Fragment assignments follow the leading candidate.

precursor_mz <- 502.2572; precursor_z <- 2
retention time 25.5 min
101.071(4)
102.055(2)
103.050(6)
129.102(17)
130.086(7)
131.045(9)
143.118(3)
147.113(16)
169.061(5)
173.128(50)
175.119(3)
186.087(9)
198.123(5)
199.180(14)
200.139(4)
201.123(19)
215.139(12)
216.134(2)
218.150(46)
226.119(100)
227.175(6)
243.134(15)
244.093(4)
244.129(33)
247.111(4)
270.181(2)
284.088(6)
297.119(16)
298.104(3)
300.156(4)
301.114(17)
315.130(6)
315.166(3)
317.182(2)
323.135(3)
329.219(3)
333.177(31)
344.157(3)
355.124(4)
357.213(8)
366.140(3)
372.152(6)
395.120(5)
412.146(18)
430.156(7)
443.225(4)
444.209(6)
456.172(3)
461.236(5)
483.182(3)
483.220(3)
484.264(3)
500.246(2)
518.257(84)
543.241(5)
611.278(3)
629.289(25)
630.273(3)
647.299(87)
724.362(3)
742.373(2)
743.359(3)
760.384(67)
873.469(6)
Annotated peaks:
mz,ion
147.11,y1 +K
218.15,y2 +A
333.18,y3 +D
461.24,y4 +Q
518.26,y5 +G
647.30,y6 +E
760.38,y7 +L
873.47,y8 +L
131.05,b1 +[Carbamyl]-S
244.13,b2 +L
357.21,b3 +L
129.10,y1-H2O
130.09,y1-NH3
200.14,y2-H2O
201.12,y2-NH3
315.17,y3-H2O
443.23,y4-H2O
444.21,y4-NH3
500.25,y5-H2O
629.29,y6-H2O
630.27,y6-NH3
742.37,y7-H2O
743.36,y7-NH3
226.12,b2-H2O
103.05,a1
216.13,a2
329.22,a3
186.09,int. GQ
199.18,int. LL-CO
215.14,int. LE-CO
227.18,int. LL
243.13,int. LE
244.09,int. QD
297.12,int. EGQ-H2O
300.16,int. LEG
301.11,int. GQD
315.13,int. EGQ
372.15,int. GQDA
430.16,int. EGQD
101.07,immonium Q
102.06,immonium E
Rank 1: [Carbamyl]-SLLEGQDAK
How sure: confident
Also possible: n/a
Formula: C41H70N12O17
Monoisotopic mass: 1002.4982 Da
Precursor mass error: +1.7 ppm

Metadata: The sample derives from Homo sapiens. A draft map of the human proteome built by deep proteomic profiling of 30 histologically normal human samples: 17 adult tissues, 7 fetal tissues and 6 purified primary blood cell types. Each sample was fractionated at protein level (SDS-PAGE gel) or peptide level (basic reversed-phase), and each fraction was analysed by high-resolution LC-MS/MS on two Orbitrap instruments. Recorded for this sample: clinical group: histologically normal; time: adult; material: esophagus; extract: basic reversed-phase peptide fractionation; method: basic reversed-phase fractionation, LTQ Orbitrap Velos; fraction: 12. Enzymatic digestion was performed using trypsin. The fragmentation method was HCD.